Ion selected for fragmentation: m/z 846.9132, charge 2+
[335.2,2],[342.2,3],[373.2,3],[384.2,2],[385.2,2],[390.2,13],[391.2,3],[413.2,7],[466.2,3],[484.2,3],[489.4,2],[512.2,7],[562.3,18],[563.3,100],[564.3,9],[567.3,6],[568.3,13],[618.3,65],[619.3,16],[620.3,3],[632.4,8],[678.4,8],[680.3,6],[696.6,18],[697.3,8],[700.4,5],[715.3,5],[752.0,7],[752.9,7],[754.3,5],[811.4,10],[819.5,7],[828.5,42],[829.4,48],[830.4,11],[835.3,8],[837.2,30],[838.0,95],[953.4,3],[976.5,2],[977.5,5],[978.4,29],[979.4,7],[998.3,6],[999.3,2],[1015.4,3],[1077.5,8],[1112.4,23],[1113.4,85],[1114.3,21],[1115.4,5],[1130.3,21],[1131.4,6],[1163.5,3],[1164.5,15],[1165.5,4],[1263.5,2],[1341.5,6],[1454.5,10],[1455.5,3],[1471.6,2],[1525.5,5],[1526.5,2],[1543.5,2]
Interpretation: QGDEVSVHYDPMIAK[Label:2H(4)]
Match confidence: 99%
Not ruled out: -
Mods: a SILAC label on K15; Chemical formula: C73H109[2H]4N19O25S; Calculated mass: 1691.8127 Da; Precursor error: -0.5 ppm; Bonds covered: 11 of 14; Protein: Methylcrotonoyl-CoA carboxylase subunit alpha, mitochondrial (MCCC1, Q96RQ3); Protein positions: 422-436; Neutral mass: 1691.812 Da
Matched peaks:
mz,ion
335.2,y3 +IAK[Label:2H(4)]
466.2,y4 +M
563.3,y5 +P
678.4,y6 +D
978.4,y8 +HY
1077.5,y9 +V
1164.5,y10 +S
1263.5,y11 +V
632.4,y11^2
696.6,y12^2 +E
754.3,y13^2 +D
715.3,b7
1015.4,b9 +HY
1130.3,b10 +D
1471.6,b13 +PMI
413.2,b4-NH3
512.2,b5-NH3
835.3,b8-NH3
998.3,b9-NH3
1112.4,b10-H2O
1113.4,b10-NH3
1341.5,b12-NH3
1454.5,b13-NH3
1525.5,b14-NH3
838.0,parent-H2O^2
564.3,y5 13C
979.4,y8 13C
999.3,b9-NH3 13C
1114.3,b10-NH3 13C
1131.4,b10 13C
1165.5,y10 13C
1455.5,b13-NH3 13C
1526.5,b14-NH3 13C

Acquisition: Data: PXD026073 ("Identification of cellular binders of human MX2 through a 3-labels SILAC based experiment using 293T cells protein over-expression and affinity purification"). This sample is of Homo sapiens origin. The sample: strain: 293T; material: cell lysate; extract: streptavidin affinity purification. Enzymatic digestion was performed using trypsin. Recorded on LTQ Orbitrap Velos. Expect fragment mass errors of up to 0.5 m/z.